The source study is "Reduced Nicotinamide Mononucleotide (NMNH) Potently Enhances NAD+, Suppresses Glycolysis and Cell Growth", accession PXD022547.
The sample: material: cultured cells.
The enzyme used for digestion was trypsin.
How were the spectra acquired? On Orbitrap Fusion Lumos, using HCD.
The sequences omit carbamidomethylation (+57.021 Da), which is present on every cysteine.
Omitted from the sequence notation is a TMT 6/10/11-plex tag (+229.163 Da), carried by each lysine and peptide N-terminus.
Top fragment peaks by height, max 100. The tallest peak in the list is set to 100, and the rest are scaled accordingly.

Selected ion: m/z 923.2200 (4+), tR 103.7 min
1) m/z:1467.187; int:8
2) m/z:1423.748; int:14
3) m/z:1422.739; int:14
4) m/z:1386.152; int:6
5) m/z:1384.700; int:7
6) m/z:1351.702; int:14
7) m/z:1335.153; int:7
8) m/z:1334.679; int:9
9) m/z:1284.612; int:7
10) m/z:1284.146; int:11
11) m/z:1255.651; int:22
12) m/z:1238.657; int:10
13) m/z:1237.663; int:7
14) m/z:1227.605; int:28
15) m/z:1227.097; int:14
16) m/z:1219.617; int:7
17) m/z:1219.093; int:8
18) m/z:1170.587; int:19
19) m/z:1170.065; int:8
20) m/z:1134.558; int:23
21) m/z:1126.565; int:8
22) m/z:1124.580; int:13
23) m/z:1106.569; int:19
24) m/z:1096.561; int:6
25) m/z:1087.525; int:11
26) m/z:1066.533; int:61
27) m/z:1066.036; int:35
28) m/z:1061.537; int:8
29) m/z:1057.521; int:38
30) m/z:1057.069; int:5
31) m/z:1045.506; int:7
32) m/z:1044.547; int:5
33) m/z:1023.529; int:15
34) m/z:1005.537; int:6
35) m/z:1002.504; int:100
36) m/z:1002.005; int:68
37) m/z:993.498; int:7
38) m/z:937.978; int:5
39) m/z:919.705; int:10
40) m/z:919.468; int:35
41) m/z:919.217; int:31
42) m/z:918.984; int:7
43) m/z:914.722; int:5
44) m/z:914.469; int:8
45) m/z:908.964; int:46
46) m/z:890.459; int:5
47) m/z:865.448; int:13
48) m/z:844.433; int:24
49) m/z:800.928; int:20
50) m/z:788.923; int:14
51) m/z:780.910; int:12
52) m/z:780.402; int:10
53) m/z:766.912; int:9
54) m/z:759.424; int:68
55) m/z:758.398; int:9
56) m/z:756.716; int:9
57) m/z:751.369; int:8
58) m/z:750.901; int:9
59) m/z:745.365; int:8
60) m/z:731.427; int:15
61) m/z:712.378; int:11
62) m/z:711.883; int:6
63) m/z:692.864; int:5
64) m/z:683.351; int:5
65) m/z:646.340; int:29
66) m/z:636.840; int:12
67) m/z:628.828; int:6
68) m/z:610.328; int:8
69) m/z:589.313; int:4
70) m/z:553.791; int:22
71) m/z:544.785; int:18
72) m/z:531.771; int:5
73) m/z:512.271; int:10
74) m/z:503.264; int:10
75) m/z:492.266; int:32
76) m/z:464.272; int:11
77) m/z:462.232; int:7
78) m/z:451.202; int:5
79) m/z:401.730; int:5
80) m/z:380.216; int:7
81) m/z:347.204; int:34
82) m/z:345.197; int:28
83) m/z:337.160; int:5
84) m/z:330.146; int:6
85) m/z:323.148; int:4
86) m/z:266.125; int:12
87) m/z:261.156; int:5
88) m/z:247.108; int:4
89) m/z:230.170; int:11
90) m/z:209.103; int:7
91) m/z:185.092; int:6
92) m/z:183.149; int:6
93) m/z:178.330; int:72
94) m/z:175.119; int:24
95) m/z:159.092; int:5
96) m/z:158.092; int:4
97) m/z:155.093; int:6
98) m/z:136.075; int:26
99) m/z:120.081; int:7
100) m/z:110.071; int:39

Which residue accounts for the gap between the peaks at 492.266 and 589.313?
The spacing of 97.047 matches proline (P), whose residue mass is 97.053.

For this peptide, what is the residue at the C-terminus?
Residue: arginine (R).

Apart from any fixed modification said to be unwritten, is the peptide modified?
None to report.

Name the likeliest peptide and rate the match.
DFPGIYTTINAHQWSETVQPIMEALRDATR, 99%

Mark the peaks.
imm. H (110.071); imm. F (120.081); imm. Y (136.075); y1-NH3 (158.092); imm. W (159.092); y1 (175.119); internal AH (209.103); tag ion (230.170); internal HQ (266.125); internal NAH (323.148); internal AHQ (337.160); b1 (345.197); y3 (347.204); y7²⁺ (401.730); internal NAHQ (451.202); y4 (462.232); a2 (464.272); b2 (492.266); y9²⁺ (531.771); b3 (589.313); y11²⁺ (636.840); b4 (646.340); a5 (731.427); y19³⁺ (756.716); b5 (759.424); b12²⁺ (780.402); b12²⁺ isotope (780.910); y14²⁺ (800.928); b13²⁺ (844.433); y15²⁺ (865.448); y16²⁺ (908.964); y8-NH3 (914.469); y17-NH3²⁺ (993.498); y17²⁺ (1002.005); y17²⁺ isotope (1002.504); b7-H2O (1005.537); b7 (1023.529); b16²⁺ (1045.506); y18-NH3²⁺ (1057.521); y18²⁺ (1066.036); y18²⁺ isotope (1066.533); b17-NH3²⁺ (1087.525); b8-H2O (1106.569); b8 (1124.580); y19²⁺ (1134.558); y20²⁺ (1170.065); y21²⁺ (1227.097); y21²⁺ isotope (1227.605); b9 (1237.663); b9 isotope (1238.657); y11-NH3 (1255.651); b10-NH3 (1334.679); b10 (1351.702); y24²⁺ (1384.700); b11 (1422.739); b11 isotope (1423.748)

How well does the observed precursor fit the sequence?
Since the calculated m/z is 923.2200, the error works out to 0.0 ppm.